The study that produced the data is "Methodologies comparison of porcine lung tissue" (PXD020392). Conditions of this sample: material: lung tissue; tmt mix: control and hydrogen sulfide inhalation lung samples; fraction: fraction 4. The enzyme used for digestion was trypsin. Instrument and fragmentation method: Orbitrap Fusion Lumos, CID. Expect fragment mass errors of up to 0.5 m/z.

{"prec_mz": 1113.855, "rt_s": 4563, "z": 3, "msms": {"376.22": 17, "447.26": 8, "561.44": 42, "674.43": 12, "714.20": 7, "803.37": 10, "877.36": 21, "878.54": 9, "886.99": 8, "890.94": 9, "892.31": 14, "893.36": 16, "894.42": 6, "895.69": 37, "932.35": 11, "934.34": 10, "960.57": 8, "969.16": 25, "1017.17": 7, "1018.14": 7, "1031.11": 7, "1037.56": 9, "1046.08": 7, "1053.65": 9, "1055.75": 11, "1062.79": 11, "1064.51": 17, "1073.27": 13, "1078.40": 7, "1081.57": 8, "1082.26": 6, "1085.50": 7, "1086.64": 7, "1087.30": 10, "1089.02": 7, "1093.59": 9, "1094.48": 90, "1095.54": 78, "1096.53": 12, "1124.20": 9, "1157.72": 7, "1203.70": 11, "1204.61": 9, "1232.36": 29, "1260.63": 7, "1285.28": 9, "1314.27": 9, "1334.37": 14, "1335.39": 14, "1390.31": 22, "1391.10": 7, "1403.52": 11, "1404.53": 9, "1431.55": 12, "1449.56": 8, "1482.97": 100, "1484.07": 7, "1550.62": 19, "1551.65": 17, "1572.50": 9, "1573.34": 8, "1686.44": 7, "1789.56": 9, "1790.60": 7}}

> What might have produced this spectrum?
[TMT6plex]-EIELYGC[Carbamidomethyl]PPDFPDEEEEEEEINAK[TMT6plex]
Confidence: near certain, 99%

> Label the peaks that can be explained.
y1	376.22
y2	447.26
y3	561.44
y4	674.43
b4	714.20
y5	803.37
b5	877.36
b5+i	878.54
y13²⁺	895.69
y6	932.35
b6	934.34
y14²⁺	969.16
b7	1094.48
b7+i	1095.54
y18²⁺	1203.70
y19²⁺	1232.36
b21²⁺	1390.31
b10	1403.52
b10+i	1404.53
y10-NH3	1431.55
b23²⁺	1482.97
b11	1550.62
b11+i	1551.65
y13	1789.56
y13+i	1790.60

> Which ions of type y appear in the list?
y1, y2, y3, y4, y5, y6, y13, y14, y18 and y19.

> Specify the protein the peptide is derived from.
Leucine--tRNA ligase, cytoplasmic (A0A8D1IU79), residues 107 to 130; number of other genes with the same peptide: 78.

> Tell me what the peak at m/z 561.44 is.
At m/z 561.44 the ion is y3, which denotes the last 3 residues (NAK), charge 1+.

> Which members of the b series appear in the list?
b4, b5, b6, b7, b10, b11, b21 and b23.